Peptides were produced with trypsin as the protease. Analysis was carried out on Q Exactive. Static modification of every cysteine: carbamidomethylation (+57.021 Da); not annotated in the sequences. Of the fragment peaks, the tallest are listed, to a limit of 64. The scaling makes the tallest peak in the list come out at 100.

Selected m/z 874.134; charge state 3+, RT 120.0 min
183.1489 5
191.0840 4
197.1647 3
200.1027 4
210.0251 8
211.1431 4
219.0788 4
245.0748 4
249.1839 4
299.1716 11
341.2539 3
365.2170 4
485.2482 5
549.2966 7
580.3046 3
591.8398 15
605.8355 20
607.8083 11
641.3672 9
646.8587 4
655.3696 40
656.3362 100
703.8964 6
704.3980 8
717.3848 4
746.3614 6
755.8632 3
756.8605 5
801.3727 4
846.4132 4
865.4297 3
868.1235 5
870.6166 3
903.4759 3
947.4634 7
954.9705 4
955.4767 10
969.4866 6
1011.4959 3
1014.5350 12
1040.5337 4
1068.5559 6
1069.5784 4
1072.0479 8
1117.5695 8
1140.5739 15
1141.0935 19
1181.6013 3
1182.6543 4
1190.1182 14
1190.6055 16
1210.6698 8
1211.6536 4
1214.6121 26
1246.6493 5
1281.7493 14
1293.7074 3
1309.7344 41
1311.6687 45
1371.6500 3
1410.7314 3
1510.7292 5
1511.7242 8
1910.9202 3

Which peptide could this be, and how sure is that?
{"KIVHDYRQGIVPPGLTENELWR": "probable, 90%"}

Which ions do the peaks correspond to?
QGI internal at 299.1716; b3 at 341.2539; PPGL internal at 365.2170; b9 2+ at 549.2966; b10 2+ at 605.8355; y10 2+ at 607.8083; b11-NH3 2+ at 646.8587; b11 2+ at 655.3696; y11 2+ at 656.3362; b12 2+ at 703.8964; b12 2+ M+1 at 704.3980; y6 at 846.4132; precursor-H2O 3+ at 868.1235; y7 at 947.4634; y17 2+ at 1014.5350; y18 2+ at 1072.0479; y9 at 1117.5695; y19 2+ at 1140.5739; y20-NH3 2+ at 1181.6013; y20 2+ at 1190.1182; b10 at 1210.6698; y10 at 1214.6121; y21 2+ at 1246.6493; b11 at 1309.7344; y11 at 1311.6687; y12 at 1410.7314

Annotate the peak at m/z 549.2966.
m/z 549.2966 corresponds to b9 2+, i.e. the first 9 residues (KIVHDYRQG), charge 2+.

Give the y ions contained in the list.
y6, y7, y9, y10, y11, y12, y17, y18, y19, y20 and y21.